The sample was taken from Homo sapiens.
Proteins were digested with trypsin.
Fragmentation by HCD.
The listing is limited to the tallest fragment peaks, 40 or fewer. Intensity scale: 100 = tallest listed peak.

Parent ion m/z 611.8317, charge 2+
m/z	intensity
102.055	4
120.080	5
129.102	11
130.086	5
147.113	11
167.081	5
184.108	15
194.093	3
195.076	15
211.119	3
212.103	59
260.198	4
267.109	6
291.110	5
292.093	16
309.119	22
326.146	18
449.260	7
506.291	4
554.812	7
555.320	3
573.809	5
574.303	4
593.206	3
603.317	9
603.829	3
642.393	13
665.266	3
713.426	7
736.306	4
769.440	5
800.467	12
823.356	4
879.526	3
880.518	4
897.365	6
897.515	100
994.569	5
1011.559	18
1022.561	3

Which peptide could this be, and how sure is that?
NPNPSAPRELK 99%

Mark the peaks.
immonium E: 102.06
y1-H2O: 129.10
y1-NH3: 130.09
y1: 147.11
a2: 184.11
b2-H2O: 194.09
b2-NH3: 195.08
b2: 212.10
y2: 260.20
b3-NH3: 309.12
b3: 326.15
y8^2+: 449.26
y10^2+: 554.81
prec-NH3^2+: 603.32
y5: 642.39
y6: 713.43
y7: 800.47
y8: 897.52
y9: 1011.56

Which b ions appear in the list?
b2 and b3.

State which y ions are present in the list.
y1, y2, y5, y6, y7, y8, y9 and y10.

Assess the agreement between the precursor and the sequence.
Computed m/z 611.8306, giving +1.8 ppm error.

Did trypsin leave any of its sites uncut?
The chain stayed uncut after R8, which makes 1.